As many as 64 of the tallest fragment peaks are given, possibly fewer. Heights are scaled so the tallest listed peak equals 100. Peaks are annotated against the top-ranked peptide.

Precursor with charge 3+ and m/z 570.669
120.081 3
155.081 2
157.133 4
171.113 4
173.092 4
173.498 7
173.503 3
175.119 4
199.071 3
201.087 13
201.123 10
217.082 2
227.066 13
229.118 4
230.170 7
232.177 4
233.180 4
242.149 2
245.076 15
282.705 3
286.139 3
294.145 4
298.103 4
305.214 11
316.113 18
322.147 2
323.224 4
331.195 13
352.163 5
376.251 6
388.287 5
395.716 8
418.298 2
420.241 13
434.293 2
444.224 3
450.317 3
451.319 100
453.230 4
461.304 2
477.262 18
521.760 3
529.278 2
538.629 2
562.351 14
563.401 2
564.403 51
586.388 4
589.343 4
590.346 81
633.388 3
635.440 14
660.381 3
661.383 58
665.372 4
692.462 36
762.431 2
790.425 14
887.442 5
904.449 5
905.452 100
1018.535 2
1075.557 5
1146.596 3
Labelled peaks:
m/z 171.113: internal GL
m/z 173.092: internal AE-CO
m/z 201.087: internal AE
m/z 201.123: internal DL-CO
m/z 217.082: internal ED-CO
m/z 227.066: internal ED-H2O
m/z 229.118: internal DL
m/z 242.149: internal GLA
m/z 245.076: internal ED
m/z 282.705: y2++
m/z 286.139: internal DLG
m/z 298.103: internal AED-H2O
m/z 305.214: cleaved tag
m/z 316.113: internal AED
m/z 420.241: b1
m/z 434.293: y1-NH3
m/z 451.319: y1
m/z 477.262: b2
m/z 562.351: a3
m/z 564.403: y2
m/z 590.346: b3
m/z 633.388: a4
m/z 635.440: y3
m/z 661.383: b4
m/z 692.462: y4
m/z 762.431: a5
m/z 790.425: b5
m/z 887.442: b6-H2O
m/z 905.452: b6
m/z 1018.535: b7
m/z 1075.557: b8
m/z 1146.596: b9
Likeliest peptide: [TMTpro]-DGLAEDLGALK[TMTpro] [0.99]
PTMs: a TMTpro tag on the N-terminus and a TMTpro tag on K11

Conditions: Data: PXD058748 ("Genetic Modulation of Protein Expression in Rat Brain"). The biological material was derived from Rattus norvegicus. The proteins had been digested by trypsin. MS/MS on Orbitrap Fusion, fragmentation by HCD.